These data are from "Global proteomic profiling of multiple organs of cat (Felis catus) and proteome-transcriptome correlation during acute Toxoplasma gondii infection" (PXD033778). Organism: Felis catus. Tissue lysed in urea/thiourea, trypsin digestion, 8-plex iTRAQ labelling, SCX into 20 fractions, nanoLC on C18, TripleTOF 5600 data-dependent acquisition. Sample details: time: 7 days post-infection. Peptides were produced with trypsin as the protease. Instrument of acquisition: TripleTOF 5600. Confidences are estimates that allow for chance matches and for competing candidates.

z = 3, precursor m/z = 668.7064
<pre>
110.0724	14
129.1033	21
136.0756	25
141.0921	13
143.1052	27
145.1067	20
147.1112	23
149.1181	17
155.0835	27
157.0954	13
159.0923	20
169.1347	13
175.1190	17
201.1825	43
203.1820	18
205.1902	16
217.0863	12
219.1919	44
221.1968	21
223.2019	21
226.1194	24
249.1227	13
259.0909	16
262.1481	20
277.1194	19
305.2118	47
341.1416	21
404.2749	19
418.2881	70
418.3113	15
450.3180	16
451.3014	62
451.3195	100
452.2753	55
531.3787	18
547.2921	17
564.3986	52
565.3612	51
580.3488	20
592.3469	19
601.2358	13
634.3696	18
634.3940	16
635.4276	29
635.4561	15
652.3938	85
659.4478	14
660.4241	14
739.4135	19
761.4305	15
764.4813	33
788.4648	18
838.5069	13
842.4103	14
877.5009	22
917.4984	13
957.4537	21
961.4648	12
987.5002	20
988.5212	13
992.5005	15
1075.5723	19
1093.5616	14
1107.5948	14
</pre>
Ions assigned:
- y1, 451.3195
- y2, 564.3986
- y3, 635.4276
- y4, 764.4813
- b1, 452.2753
- b2, 565.3612
- b3, 652.3938
- b5, 877.5009
- b7, 1093.5616
- b3-H2O, 634.3940
- b7-H2O, 1075.5723
- int PQD, 341.1416
- cleaved tag, 305.2118
Likeliest peptide: (itraq8)-FLSPQDTFEALK(itraq8)
Match confidence: very high, 99%
Lower-ranked matches: -
Mods: an iTRAQ 8-plex tag on the N-terminus and an iTRAQ 8-plex tag on K12 | Calculated monoisotopic mass: 2003.1189 Da | Share of listed intensity explained: 35% | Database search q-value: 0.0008 | Source protein: RRM domain-containing protein (RBM12, A0ABI7ZVU7) | Organism: Felis catus